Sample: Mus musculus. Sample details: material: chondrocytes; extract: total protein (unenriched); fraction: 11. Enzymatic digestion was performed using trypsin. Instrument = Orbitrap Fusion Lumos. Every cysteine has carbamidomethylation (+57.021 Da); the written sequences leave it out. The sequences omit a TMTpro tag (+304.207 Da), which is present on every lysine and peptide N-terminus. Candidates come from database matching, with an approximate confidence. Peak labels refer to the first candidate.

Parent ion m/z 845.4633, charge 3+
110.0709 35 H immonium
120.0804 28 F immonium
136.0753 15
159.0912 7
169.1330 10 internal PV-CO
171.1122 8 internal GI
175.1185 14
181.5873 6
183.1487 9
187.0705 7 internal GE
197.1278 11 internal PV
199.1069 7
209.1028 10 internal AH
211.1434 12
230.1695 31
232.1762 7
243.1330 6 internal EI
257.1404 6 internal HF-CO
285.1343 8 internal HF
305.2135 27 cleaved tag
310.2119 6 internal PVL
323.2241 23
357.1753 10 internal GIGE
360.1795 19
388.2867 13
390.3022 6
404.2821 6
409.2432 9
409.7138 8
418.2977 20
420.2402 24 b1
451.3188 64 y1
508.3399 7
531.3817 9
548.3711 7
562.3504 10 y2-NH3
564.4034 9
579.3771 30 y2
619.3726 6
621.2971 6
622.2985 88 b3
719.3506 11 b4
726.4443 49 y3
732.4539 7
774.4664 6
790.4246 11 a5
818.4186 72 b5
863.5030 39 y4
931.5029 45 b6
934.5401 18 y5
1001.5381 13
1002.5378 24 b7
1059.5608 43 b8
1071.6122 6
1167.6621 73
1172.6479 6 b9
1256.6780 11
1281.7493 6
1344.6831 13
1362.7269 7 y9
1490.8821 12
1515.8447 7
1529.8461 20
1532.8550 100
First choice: DSDPVLAGIGEEIAHFQK
How sure: very high, 99%
Modified residues: only the fixed ones
Elemental formula: C101[13C]14H182N24[15N]4O35
From protein: Nuclear pore complex protein Nup214 (Nup214, Q80U93)
Residues: 692-709
Taxon: Mus musculus
Neutral mass: 2533.368 Da
Stretches of unproven order: S2-D3, G10-I13